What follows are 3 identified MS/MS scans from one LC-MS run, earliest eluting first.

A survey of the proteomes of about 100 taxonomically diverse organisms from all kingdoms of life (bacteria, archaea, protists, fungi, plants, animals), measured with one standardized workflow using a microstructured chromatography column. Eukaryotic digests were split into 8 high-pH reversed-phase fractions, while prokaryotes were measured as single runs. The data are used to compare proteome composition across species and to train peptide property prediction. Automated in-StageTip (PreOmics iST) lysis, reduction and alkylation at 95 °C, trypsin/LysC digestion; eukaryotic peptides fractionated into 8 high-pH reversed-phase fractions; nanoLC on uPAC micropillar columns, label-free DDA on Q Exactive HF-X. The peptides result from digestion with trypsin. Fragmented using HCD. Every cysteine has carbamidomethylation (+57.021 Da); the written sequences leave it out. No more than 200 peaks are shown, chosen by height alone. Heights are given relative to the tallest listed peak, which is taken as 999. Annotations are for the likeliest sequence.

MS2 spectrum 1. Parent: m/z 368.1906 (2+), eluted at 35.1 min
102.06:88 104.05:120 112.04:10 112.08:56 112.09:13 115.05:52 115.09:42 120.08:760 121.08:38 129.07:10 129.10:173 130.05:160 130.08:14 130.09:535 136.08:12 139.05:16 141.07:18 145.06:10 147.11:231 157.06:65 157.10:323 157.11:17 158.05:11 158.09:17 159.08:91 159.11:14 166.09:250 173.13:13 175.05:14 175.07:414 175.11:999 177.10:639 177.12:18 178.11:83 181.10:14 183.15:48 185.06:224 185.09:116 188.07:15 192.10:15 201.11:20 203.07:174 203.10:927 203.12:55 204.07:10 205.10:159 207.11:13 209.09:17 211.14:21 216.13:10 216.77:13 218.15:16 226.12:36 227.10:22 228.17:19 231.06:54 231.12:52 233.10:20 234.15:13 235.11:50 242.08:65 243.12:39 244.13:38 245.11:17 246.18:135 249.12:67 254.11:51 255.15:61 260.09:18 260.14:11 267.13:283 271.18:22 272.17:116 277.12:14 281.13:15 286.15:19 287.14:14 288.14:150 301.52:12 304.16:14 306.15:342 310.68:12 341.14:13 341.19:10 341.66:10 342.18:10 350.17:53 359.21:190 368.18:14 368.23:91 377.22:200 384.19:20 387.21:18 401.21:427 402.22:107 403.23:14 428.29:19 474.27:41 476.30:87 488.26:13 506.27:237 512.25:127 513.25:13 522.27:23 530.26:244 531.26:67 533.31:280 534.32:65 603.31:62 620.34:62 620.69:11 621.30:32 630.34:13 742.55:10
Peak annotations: 147.11 y1 +K | 246.18 y2 +V | 377.22 y3 +M | 533.31 y5 +GV | 620.34 y6 +S | 310.68 y6++ | 203.07 b2 +DS | 260.09 b3 +G | 129.10 y1-H2O | 130.09 y1-NH3 | 228.17 y2-H2O | 185.06 b2-H2O | 242.08 b3-H2O | 341.14 b4-H2O | 175.07 a2 | 226.12 internal-SGV-H2O | 244.13 internal-SGV | 288.14 internal-GVM | 387.21 internal-GVMV | 104.05 Imm-M | 534.32 y5 isotope
Candidate peptides:
  DSGVMVK: 99%
Monoisotopic mass: 734.3633 Da
Error: +4.6 ppm
Species: Gallus gallus
Order taken from the database: none

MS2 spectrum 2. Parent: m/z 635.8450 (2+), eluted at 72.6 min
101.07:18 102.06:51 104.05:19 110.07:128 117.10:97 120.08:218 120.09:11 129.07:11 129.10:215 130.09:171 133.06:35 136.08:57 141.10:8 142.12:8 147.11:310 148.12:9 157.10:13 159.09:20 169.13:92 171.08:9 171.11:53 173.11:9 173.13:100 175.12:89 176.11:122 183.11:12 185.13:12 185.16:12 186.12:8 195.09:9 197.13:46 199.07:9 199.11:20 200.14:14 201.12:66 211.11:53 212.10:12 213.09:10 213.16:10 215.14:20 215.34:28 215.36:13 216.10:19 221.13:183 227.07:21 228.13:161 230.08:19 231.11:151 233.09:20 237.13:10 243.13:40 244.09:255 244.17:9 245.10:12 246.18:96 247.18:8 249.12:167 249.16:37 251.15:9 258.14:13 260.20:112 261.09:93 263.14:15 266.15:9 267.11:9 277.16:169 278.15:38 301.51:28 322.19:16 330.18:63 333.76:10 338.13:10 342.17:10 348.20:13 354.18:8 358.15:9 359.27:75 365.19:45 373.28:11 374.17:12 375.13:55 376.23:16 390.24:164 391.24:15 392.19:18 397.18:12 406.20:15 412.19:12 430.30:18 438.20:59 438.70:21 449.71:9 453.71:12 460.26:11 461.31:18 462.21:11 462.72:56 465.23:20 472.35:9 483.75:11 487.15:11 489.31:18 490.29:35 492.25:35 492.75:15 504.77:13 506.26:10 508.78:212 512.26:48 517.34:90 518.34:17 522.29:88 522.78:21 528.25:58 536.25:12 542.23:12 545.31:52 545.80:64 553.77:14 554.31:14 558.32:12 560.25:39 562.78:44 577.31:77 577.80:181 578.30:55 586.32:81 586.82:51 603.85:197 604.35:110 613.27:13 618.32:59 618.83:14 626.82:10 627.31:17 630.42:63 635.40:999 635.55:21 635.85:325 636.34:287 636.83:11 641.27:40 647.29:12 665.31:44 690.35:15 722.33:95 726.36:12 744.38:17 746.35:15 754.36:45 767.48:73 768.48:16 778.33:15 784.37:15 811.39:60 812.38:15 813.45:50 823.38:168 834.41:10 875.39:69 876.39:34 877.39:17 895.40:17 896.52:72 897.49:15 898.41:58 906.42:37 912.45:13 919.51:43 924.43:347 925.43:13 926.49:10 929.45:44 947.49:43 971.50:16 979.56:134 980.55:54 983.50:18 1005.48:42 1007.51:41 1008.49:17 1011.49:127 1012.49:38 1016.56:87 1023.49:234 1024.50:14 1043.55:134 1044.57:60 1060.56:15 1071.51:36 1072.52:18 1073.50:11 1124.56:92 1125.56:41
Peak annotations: 147.11 y1 +K | 260.20 y2 +I | 373.28 y3 +L | 430.30 y4 +G | 517.34 y5 +S | 630.42 y6 +I | 767.48 y7 +H | 896.52 y8 +E | 1043.55 y9 +M[Oxidation] | 522.29 y9++ | 586.32 y10++ +Q | 228.13 b2 +VQ | 641.27 b5 +M[Oxidation]EH | 754.36 b6 +I | 898.41 b8 +SG | 449.71 b8++ | 1011.49 b9 +L | 506.26 b9++ | 129.10 y1-H2O | 130.09 y1-NH3 | 979.56 y9-CH4SO | 554.31 y10-CH4SO++ | 577.31 y10-H2O++ | 577.80 y10-NH3++ | 211.11 b2-NH3 | 823.38 b7-H2O | 412.19 b7-H2O++ | 834.41 b8-CH4SO | 947.49 b9-CH4SO | 200.14 a2 | 726.36 a6 | 983.50 a9 | 603.85 precursor-CH4SO++ | 635.85 precursor++ | 258.14 internal-ISG | 101.07 Imm-Q | 102.06 Imm-E | 104.05 Imm-M | 110.07 Imm-H | 148.12 y1 isotope | 518.34 y5 isotope | 522.78 y9++ isotope | 586.82 y10++ isotope | 604.35 precursor-CH4SO++ isotope | 768.48 y7 isotope | 1012.49 b9 isotope | 1044.57 y9 isotope
Candidate peptides:
  VQM[Oxidation]EHISGLIK: 99%
Monoisotopic mass: 1269.6751 Da
Error: +0.3 ppm
Species: Gallus gallus
Order taken from the database: none
Apparently also in the isolation window: FTVTTGHYSMK (2+, m/z 636.31): 249.12 b2 | 278.15 y2 | 348.20 b3 | 365.19 y3 | 665.31 y5 | 722.33 y6 | 924.43 y8 | 1023.49 y9

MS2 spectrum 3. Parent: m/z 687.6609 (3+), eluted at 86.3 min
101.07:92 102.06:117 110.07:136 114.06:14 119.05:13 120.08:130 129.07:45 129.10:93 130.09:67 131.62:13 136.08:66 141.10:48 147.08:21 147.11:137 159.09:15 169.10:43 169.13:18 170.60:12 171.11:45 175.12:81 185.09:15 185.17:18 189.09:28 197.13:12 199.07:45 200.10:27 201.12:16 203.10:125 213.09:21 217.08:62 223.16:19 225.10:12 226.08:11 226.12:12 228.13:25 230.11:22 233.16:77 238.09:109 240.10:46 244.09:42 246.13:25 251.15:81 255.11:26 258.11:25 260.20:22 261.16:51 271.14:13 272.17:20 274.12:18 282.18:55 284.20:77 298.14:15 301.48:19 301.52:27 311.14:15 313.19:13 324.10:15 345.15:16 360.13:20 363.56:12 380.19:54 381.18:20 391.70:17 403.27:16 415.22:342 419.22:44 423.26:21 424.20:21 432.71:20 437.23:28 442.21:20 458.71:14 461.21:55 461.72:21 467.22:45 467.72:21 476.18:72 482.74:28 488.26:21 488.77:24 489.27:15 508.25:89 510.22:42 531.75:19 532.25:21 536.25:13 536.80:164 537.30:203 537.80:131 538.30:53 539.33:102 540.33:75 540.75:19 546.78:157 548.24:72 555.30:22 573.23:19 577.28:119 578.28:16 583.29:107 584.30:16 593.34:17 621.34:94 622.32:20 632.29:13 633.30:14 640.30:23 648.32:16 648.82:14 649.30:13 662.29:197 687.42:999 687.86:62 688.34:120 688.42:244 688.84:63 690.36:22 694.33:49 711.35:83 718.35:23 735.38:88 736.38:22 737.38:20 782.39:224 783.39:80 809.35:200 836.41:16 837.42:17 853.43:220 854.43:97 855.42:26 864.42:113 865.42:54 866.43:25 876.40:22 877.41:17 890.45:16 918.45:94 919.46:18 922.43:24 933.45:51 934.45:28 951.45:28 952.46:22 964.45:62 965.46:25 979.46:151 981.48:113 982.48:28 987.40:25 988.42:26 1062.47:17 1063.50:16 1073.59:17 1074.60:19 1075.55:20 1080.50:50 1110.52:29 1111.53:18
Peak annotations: 147.11 y1 +K | 260.20 y2 +I | 423.26 y3 +Y | 583.29 y4 +C | 711.35 y5 +Q | 782.39 y6 +A | 391.70 y6++ | 853.43 y7 +A | 981.48 y8 +Q | 1110.52 y9 +E | 251.15 b2 +LH | 380.19 b3 +E | 508.25 b4 +Q | 621.34 b5 +L | 735.38 b6 +N | 864.42 b7 +E | 432.71 b7++ | 951.45 b8 +S | 1080.50 b9 +E | 540.75 b9++ | 640.30 b11++ +QA | 129.10 y1-H2O | 130.09 y1-NH3 | 694.33 y5-NH3 | 836.41 y7-NH3 | 964.45 y8-NH3 | 718.35 b6-NH3 | 424.20 b7-NH3++ | 933.45 b8-H2O | 467.22 b8-H2O++ | 531.75 b9-H2O++ | 223.16 a2 | 593.34 a5 | 271.14 internal-QAA | 360.13 internal-AQC | 101.07 Imm-Q | 102.06 Imm-E | 110.07 Imm-H | 136.08 Imm-Y | 467.72 b8-H2O++ isotope | 532.25 b9-H2O++ isotope | 736.38 b6 isotope | 737.38 b6 2nd isotope | 783.39 y6 isotope | 854.43 y7 isotope | 865.42 b7 isotope | 866.43 b7 2nd isotope | 934.45 b8-H2O isotope | 952.46 b8 isotope | 965.46 y8-NH3 isotope | 982.48 y8 isotope | 1111.53 y9 isotope
Candidate peptides:
  LHEQLNESEQAAQCYIK: 99%
Monoisotopic mass: 2059.9633 Da
Error: -1.2 ppm
Species: Gallus gallus
Order taken from the database: L1-H2